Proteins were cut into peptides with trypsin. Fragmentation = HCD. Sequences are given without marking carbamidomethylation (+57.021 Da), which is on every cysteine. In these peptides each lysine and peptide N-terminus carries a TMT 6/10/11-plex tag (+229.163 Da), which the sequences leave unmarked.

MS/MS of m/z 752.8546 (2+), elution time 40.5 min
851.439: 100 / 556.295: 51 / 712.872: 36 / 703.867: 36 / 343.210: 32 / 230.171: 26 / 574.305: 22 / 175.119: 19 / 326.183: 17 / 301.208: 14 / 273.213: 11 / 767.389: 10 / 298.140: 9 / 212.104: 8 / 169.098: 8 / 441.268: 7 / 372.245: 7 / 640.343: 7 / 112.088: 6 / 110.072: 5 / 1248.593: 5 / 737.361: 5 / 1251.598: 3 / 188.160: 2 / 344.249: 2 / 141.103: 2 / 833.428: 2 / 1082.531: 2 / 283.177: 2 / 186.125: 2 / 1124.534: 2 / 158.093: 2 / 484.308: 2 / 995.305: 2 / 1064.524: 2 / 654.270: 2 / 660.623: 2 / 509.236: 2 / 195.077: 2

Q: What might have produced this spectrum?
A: AAS[Phospho]DPNPAEPAR
Est. probability: 99%
Competing matches: none close

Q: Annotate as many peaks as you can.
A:
- imm. R-NH3, 112.088
- int. PA-CO, 141.103
- y1-NH3, 158.093
- int. PA, 169.098
- y1, 175.119
- int. PN, 212.104
- intact tag, 230.171
- a1, 273.213
- int. PAE, 298.140
- b1, 301.208
- y3-NH3, 326.183
- y3, 343.210
- a2, 344.249
- b2, 372.245
- b3-H3PO4, 441.268
- int. PNPAE, 509.236
- b4-H3PO4, 556.295
- y6, 640.343
- b4, 654.270
- precursor-H3PO4 2+, 703.867
- y7-NH3, 737.361
- b6-H3PO4, 767.389
- y8-H2O, 833.428
- y8, 851.439
- b9-H3PO4, 1064.524

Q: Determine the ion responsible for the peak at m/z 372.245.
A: m/z 372.245 is due to b2, that is, the first 2 residues (AA), charge 1+.